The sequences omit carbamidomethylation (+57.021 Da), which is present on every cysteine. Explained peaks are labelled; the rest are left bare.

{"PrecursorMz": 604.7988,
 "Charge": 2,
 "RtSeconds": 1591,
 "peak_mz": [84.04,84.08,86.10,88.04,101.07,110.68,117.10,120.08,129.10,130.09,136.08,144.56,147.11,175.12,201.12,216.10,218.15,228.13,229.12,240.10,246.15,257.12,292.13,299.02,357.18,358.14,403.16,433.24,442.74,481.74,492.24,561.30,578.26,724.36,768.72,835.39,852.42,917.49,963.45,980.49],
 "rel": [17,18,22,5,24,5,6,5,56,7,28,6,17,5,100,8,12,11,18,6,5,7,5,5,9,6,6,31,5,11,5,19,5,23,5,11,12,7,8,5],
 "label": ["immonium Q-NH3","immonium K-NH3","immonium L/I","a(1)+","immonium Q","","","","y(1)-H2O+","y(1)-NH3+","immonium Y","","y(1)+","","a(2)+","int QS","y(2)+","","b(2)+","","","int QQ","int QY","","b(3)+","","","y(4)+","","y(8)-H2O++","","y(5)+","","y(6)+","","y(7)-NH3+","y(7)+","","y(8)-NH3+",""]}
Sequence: DIQQYQSQAK
Conf.: confident, 99%
Formula: C51H81N15O19; Theoretical neutral mass: 1207.5833 Da; Precursor error: -0.2 ppm; Backbone bonds with an ion: 7 of 9; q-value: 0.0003; Source protein: SEC22 homolog B, vesicle trafficking protein b (sec22bb, A0A8P4FYU5); Species: Dicentrarchus labrax; Neutral mass: 1207.583 Da; Order not fixed by the main ion series: D1-I2, S7-Q8

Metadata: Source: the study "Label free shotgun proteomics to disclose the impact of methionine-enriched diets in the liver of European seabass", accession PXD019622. Species sampled: Dicentrarchus labrax. Sample conditions: material: liver; time: 85 days of feeding. Protease used: trypsin. Acquisition was done on Q Exactive.